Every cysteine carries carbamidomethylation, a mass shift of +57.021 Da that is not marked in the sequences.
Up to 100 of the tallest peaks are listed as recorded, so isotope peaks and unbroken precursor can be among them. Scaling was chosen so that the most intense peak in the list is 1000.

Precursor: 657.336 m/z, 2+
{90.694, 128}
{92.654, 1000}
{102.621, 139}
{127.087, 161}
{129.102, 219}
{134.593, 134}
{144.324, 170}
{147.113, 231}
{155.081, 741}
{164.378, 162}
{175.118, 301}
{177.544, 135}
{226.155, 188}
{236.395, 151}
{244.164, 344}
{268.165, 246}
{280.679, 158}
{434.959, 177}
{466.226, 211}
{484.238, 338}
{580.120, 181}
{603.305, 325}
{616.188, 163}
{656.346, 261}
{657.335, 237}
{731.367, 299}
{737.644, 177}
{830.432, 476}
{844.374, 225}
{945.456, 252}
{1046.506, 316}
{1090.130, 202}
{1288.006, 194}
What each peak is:
175.118  y1 +R
603.305  y5
731.367  y6 +Q
830.432  y7 +V
945.456  y8 +D
1046.506  y9 +T
155.081  b2 +PG
268.165  b3 +L
484.238  b5 +TD
466.226  b5-H2O
127.087  a2
657.335  p++
Candidate: PGLTDVQAELDR
Confidence: high
Alternatives: none in contention
Explained intensity: 45%
Bonds covered: 7 of 11
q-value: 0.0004

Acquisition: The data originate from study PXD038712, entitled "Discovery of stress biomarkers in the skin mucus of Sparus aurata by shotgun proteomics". The sample is from Sparus aurata. Sample conditions: material: skin mucus; treatment: hypoxia. Cleavage enzyme: trypsin. The data come from Q Exactive.